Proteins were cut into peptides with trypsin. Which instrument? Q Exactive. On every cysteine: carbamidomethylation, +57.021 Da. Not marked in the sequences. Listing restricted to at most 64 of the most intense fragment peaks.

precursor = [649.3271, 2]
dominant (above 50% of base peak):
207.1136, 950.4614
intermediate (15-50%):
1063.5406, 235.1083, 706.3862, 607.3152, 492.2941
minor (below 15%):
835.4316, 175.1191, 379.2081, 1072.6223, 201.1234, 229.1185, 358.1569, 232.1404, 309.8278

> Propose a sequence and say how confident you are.
* SFLDEVDLFGR (very high)

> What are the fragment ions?
175.1191: y(1), 201.1234: internal LD-CO, 207.1136: a(2), 229.1185: internal LD, 232.1404: y(2), 235.1083: b(2), 379.2081: y(3), 492.2941: y(4), 607.3152: y(5), 706.3862: y(6), 835.4316: y(7), 950.4614: y(8), 1063.5406: y(9)